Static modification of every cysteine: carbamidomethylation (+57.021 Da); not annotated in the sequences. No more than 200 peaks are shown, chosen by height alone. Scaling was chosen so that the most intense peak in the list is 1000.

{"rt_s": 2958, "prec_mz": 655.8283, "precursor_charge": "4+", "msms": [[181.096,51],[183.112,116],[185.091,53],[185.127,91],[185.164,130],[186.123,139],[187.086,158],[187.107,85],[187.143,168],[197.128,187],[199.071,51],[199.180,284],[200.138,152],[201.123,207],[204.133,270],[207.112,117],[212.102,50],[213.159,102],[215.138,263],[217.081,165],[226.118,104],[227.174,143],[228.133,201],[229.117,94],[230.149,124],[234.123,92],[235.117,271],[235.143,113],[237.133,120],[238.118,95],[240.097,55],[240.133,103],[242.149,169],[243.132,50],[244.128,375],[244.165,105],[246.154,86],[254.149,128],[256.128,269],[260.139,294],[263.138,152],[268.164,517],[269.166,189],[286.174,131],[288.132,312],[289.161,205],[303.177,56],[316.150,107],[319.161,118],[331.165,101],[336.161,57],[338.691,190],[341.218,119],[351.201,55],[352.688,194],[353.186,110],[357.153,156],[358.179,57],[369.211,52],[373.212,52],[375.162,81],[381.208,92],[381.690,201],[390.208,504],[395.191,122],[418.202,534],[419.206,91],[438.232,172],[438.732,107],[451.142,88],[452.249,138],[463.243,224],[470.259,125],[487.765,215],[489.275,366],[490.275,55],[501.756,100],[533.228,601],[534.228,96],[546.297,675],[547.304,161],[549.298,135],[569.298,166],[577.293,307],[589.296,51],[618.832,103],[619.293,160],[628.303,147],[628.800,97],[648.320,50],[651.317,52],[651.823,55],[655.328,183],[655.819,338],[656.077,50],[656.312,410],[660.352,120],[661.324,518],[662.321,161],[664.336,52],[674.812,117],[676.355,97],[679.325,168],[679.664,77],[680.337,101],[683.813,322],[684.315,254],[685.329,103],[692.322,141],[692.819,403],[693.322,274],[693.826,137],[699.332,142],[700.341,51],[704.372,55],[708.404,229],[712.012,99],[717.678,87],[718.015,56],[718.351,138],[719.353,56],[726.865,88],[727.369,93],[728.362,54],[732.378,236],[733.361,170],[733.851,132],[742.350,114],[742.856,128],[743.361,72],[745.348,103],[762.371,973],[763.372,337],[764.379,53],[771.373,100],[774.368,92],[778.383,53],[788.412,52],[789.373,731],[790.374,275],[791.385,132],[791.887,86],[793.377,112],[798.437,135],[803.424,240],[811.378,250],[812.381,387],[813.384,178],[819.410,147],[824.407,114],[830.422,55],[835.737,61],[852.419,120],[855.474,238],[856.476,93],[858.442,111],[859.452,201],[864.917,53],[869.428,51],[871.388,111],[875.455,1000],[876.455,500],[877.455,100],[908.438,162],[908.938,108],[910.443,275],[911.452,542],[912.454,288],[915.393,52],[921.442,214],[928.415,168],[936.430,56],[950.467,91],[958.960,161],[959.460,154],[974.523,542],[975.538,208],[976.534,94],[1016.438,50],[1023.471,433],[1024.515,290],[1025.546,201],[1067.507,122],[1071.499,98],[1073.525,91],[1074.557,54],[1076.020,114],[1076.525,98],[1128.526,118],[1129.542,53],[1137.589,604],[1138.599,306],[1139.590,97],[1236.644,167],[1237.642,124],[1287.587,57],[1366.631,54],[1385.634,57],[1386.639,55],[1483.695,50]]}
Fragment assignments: {"228.133": "a3", "238.118": "b3-H2O", "256.128": "b3", "289.161": "y3", "316.150": "SEV internal", "331.165": "y6^2", "341.218": "a4", "351.201": "b4-H2O", "352.688": "b7^2", "353.186": "b7^2 M+1", "369.211": "b4", "381.690": "y7^2", "418.202": "y4", "419.206": "y4 M+1", "438.232": "y8^2", "438.732": "y8^2 M+1", "452.249": "b5-H2O", "470.259": "b5", "487.765": "y9^2", "533.228": "y5", "534.228": "y5 M+1", "549.298": "b6-H2O", "569.298": "y10^2", "618.832": "y11^2", "619.293": "b12-H2O^2", "628.303": "b12^2", "628.800": "b12^2 M+1", "651.317": "p-H2O^4", "661.324": "y6", "662.321": "y6 M+1", "683.813": "b13-H2O^2", "684.315": "b13-H2O^2 M+1", "685.329": "y18^3", "692.819": "b13^2", "693.322": "b13^2 M+1", "693.826": "b13^2 M+2", "704.372": "b7", "717.678": "y19^3", "718.015": "y19^3 M+1", "718.351": "y13-NH3^2", "726.865": "y13^2", "727.369": "y13^2 M+1", "742.350": "b14^2", "742.856": "b14^2 M+1", "743.361": "b14^2 M+2", "745.348": "y7-NH3", "762.371": "y7", "763.372": "y7 M+1", "764.379": "y7 M+2", "864.917": "y15^2", "875.455": "y8", "876.455": "y8 M+1", "877.455": "y8 M+2", "908.438": "y16^2", "908.938": "y16^2 M+1", "958.960": "y17^2", "959.460": "y17^2 M+1", "974.523": "y9", "1067.507": "y19-NH3^2", "1076.020": "y19^2", "1076.525": "y19^2 M+1", "1137.589": "y10", "1138.599": "y10 M+1", "1236.644": "y11", "1237.642": "y11 M+1", "1366.631": "b13-H2O", "1483.695": "b14"}
Likeliest peptide: PGTITPHTSFESEVYVLTKDEGGR, 99%
Mods: none
Molecular formula: C115H178N30O40
Calculated mass: 2619.2817 Da
Bond coverage: 18 of 23
From protein: Elongation factor Tu, chloroplastic (tufA, A0T0K6)
Species: Phaeodactylum tricornutum
Neutral mass: 2619.284 Da

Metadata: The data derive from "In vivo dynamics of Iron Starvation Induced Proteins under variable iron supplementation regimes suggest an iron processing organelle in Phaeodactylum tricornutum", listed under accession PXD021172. Sample organism: Phaeodactylum tricornutum. Sample conditions: material: cells. Protease: trypsin. Instrument for these spectra: Q Exactive Plus.